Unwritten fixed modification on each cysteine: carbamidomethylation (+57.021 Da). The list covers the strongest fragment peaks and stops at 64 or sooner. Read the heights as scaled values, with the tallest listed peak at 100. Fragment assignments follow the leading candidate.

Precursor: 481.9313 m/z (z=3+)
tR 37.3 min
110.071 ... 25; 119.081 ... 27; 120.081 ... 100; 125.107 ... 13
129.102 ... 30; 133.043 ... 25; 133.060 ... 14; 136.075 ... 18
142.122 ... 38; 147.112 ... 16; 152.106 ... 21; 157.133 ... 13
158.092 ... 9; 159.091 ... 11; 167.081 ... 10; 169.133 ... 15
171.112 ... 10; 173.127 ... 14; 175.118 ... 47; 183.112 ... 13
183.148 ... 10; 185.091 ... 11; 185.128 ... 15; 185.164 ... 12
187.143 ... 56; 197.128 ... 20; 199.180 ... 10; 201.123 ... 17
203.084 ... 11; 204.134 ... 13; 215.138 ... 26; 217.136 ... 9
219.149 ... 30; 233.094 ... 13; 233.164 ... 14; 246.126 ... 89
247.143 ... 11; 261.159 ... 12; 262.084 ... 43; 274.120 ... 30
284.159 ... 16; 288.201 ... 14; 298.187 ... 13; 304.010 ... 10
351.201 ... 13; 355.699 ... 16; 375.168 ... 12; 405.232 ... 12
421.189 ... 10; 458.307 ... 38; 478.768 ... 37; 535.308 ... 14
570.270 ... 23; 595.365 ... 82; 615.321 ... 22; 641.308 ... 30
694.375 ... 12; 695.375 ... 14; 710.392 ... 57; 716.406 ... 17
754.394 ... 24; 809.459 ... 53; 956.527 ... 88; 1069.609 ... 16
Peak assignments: y1 +R at 175.118 | y2 +L at 288.201 | y4 +GL at 458.307 | y5 +H at 595.365 | y5(2+) at 298.187 | y6 +D at 710.392 | y6(2+) at 355.699 | y7 +V at 809.459 | y7(2+) at 405.232 | y8 +F at 956.527 | y8(2+) at 478.768 | y9 +I at 1069.609 | y9(2+) at 535.308 | y10(2+) +C at 615.321 | b2 +LT at 215.138 | b3 +C at 375.168 | y1-NH3 at 158.092 | b2-H2O at 197.128 | a2 at 187.143 | GL internal at 171.112 | FV-CO internal at 219.149 | IF-CO internal at 233.164 | CI-CO internal at 246.126 | FV internal at 247.143 | IF internal at 261.159 | TC internal at 262.084 | CI internal at 274.120 | CIF internal at 421.189 | imm(H) at 110.071 | imm(F) at 120.081 | imm(C(cam)) at 133.043
First choice: LTCIFVDHGLLR (0.99)
Chemical formula: C65H106N18O17S
Calculated mass: 1442.7704 Da
Precursor error: +1.2 ppm
Share of listed intensity explained: 66%
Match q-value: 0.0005
Precursor neutral mass: 1442.772 Da
Stretches of unproven order: L1-T2, G9-L10

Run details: Sample details: organism: Homo sapiens; material: ancient dental calculus; protein fraction: insoluble (GuHCl). Proteolytic enzyme: trypsin.